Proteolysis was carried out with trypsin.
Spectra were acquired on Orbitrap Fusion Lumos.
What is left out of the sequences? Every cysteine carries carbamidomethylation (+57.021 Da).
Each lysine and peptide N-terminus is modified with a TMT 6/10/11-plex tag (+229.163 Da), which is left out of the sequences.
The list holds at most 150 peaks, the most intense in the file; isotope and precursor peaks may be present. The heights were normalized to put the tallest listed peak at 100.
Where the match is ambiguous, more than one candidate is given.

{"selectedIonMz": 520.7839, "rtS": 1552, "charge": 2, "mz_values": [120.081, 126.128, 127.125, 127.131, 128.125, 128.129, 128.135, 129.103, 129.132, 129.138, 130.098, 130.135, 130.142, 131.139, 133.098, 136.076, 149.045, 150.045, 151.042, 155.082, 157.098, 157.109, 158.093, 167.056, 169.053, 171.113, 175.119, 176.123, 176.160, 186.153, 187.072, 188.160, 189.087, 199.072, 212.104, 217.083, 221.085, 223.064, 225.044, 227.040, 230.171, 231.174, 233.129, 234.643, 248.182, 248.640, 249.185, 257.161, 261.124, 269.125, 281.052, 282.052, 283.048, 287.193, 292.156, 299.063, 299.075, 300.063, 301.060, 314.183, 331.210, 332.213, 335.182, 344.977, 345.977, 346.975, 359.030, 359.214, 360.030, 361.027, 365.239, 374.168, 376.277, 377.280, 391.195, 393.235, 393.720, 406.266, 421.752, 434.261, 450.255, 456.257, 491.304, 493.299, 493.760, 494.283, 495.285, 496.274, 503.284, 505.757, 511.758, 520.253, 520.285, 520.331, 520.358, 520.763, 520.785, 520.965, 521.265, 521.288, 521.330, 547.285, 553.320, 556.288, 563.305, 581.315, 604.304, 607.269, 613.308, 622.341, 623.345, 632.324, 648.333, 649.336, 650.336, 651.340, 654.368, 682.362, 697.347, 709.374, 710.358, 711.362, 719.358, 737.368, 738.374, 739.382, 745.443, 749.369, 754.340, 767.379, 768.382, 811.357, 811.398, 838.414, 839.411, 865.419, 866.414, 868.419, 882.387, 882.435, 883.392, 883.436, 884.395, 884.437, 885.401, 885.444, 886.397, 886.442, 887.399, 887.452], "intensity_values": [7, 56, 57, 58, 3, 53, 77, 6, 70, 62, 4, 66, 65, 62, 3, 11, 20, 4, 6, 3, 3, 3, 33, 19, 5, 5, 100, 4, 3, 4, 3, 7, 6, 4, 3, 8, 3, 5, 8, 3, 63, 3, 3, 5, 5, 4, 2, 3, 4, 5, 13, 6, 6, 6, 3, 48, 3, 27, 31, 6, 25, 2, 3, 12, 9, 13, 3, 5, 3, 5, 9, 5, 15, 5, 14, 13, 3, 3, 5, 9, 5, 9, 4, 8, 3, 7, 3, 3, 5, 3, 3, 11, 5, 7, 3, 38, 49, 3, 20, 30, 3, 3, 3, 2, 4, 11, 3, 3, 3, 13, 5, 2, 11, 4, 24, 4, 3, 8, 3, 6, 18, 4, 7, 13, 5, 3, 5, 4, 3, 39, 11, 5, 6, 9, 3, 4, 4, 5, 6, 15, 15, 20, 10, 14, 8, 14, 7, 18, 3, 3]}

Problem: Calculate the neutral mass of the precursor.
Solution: (m/z − 1.00728) × 2 = 1039.553 Da.

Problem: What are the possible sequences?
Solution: YTSEGVR - 99%

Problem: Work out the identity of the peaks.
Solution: [(126.13, "reporter"), (127.13, "reporter"), (127.13, "reporter"), (128.13, "reporter"), (128.13, "reporter"), (128.14, "reporter"), (129.13, "reporter"), (129.14, "reporter"), (130.14, "reporter"), (130.14, "reporter"), (131.14, "reporter"), (136.08, "immonium Y"), (157.11, "y1-H2O+"), (158.09, "y1-NH3+"), (175.12, "y1+"), (176.12, "y1+ isotope"), (230.17, "intact tag"), (231.17, "intact tag isotope"), (257.16, "y2-NH3+"), (314.18, "y3-NH3+"), (331.21, "y3+"), (332.21, "y3+ isotope"), (365.24, "a1+"), (393.24, "b1+"), (494.28, "b2+"), (495.29, "b2+ isotope"), (520.79, "precursor++"), (521.29, "precursor++ isotope"), (547.29, "y5+"), (553.32, "a3+"), (563.31, "b3-H2O+"), (581.32, "b3+"), (648.33, "y6+"), (649.34, "y6+ isotope"), (682.36, "a4+"), (710.36, "b4+"), (711.36, "b4+ isotope"), (739.38, "a5+"), (749.37, "b5-H2O+"), (767.38, "b5+"), (768.38, "b5+ isotope")]

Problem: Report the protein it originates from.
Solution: NEDD4-like E3 ubiquitin-protein ligase WWP2 (Wwp2, Q9DBH0), residues 454 to 460.

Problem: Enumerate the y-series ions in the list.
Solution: y1, y3, y5 and y6.

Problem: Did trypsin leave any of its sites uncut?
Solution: No missed sites.